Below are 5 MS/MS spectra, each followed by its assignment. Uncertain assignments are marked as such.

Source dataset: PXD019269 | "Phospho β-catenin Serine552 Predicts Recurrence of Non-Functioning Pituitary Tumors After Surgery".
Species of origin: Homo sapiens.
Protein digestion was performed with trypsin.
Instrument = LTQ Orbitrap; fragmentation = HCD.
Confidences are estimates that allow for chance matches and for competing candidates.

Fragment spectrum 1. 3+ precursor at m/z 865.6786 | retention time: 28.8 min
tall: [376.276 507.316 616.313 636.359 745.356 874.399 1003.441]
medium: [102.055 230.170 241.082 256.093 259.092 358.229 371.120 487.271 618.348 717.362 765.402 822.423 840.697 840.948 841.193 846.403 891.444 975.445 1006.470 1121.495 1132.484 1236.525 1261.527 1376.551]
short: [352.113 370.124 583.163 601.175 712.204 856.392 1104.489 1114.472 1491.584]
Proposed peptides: {"(tmt)-GAEEEEEEEDDDS(ph)GEEMK(tmt)": "99%"}
Mods: a TMT 6/10/11-plex tag on the N-terminus, phosphorylation on S13 and a TMT 6/10/11-plex tag on K18 | Calculated monoisotopic mass: 2594.0144 Da | Explained intensity: 89% | Protein match: Dematin (DMTN, Q08495)
Labelled peaks:
ion	m/z
immonium E	102.055
whole tag	230.170
EE-H2O internal	241.082
EE internal	259.092
b2	358.229
y1	376.276
b3	487.271
y2	507.316
b4	616.313
y3-H2O	618.348
y3	636.359
a5	717.362
b5	745.356
y4	765.402
y5	822.423
a6	846.403
b6-H2O	856.392
b6	874.399
y6-H3PO4	891.444
a7	975.445
b7	1003.441
y7-H3PO4	1006.470
a8	1104.489
b8-H2O	1114.472
y8-H3PO4	1121.495
b8	1132.484
y9-H3PO4	1236.525
b9	1261.527
b10	1376.551
b11	1491.584

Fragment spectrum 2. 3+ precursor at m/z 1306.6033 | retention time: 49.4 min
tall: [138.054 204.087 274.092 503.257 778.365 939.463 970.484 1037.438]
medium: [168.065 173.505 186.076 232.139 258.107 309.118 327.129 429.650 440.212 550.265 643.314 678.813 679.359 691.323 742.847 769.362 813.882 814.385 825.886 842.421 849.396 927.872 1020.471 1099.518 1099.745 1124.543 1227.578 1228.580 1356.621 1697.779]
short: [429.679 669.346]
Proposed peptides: {"(tmt)-ASQYYQEQEQAAAAAAAASTQAQQGQPAQAS(ph)PSSGR": "90%"}
Mods: a TMT 6/10/11-plex tag on the N-terminus and phosphorylation on S31 | Calculated monoisotopic mass: 3916.7816 Da | Explained intensity: 45% | Protein match: Ubiquitin carboxyl-terminal hydrolase MINDY-2 (MINDY2, Q8NBR6)
Labelled peaks:
ion	m/z
y2	232.139
QE internal	258.107
y5	503.257
y7-H3PO4	643.314
b4	679.359
b5	842.421
y10-H3PO4	939.463
b6	970.484
y10	1037.438
b7	1099.518
y12-H3PO4	1124.543
b8	1227.578
b8+i	1228.580
b9	1356.621
b13	1697.779

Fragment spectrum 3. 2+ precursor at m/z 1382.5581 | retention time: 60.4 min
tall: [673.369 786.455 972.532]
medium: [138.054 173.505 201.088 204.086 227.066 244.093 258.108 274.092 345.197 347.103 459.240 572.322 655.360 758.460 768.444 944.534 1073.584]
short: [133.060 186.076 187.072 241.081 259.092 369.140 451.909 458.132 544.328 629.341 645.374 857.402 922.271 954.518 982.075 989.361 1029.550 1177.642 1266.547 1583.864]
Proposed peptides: {"(tmt)-DNLTLWTS(ph)DSAGEEC(cam)DAAEGAEN": "60%", "(tmt)-DNLTLWTSDS(ph)AGEEC(cam)DAAEGAEN": "30%"}
Too few site-determining ions to place the modification firmly.
Protein match: 14-3-3 protein theta (YWHAQ, P27348)
Labelled peaks under the best match:
ion	m/z
y1	133.060
GE internal	187.072
AE internal	201.088
EE-H2O internal	241.081
y2-H2O	244.093
AGE internal	258.108
EE internal	259.092
b1	345.197
C(cam)DA internal	347.103
b2	459.240
a3	544.328
b3	572.322
a4	645.374
b4-H2O	655.360
b4	673.369
a5	758.460
b5-H2O	768.444
b5	786.455
a6	944.534
b6-H2O	954.518
b6	972.532
b7	1073.584

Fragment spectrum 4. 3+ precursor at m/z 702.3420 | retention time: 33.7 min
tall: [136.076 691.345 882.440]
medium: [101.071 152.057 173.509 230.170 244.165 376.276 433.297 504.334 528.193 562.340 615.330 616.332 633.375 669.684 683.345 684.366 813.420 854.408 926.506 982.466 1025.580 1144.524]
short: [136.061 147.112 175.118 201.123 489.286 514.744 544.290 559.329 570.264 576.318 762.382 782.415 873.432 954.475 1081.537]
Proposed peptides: {"(tmt)-AEGSSTAS(ph)SGSQLAEGK(tmt)": "35%", "(tmt)-AEGSSTASS(ph)GSQLAEGK(tmt)": "25%", "(tmt)-AEGSSTASSGS(ph)QLAEGK(tmt)": "20%", "something else": "20%"}
Too few site-determining ions to place the modification firmly.
Labelled peaks under the best match:
ion	m/z
immonium Q	101.071
whole tag	230.170
y1	376.276
y2	433.297
y3	562.340
y4	633.375
precursor-H3PO4^3	669.684
b6	762.382

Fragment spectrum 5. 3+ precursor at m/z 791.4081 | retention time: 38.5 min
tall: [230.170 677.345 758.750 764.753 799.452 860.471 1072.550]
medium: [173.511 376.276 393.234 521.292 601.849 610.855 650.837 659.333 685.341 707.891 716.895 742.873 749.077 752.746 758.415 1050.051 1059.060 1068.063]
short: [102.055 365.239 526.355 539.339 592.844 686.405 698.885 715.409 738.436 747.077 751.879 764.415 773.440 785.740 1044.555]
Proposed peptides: {"(tmt)-YQSS(ph)PAK(tmt)PDSSFYK(tmt)": "90%", "(tmt)-YQS(ph)SPAK(tmt)PDSSFYK(tmt)": "10%"}
Too few site-determining ions to place the modification firmly.
Mods: a TMT 6/10/11-plex tag on the N-terminus, phosphorylation on S4, a TMT 6/10/11-plex tag on K7 and a TMT 6/10/11-plex tag on K14 | Calculated monoisotopic mass: 2371.2070 Da | Explained intensity: 60% | Protein match: Band 3 anion transport protein (SLC4A1, P02730)
Labelled peaks under the best match:
ion	m/z
whole tag	230.170
a1	365.239
y1	376.276
b1	393.234
b2	521.292
PAK(tmt) internal	526.355
y2	539.339
b7-H3PO4^2	601.849
b7^2	650.837
b4-H3PO4	677.345
y3	686.405
b9-H3PO4^2	707.891
y8^2	715.409
PAK(tmt)PD internal	738.436
precursor-H3PO4^3	758.750
y4	773.440
precursor-NH3^3	785.740
y10^2	799.452
y5	860.471
y7	1072.550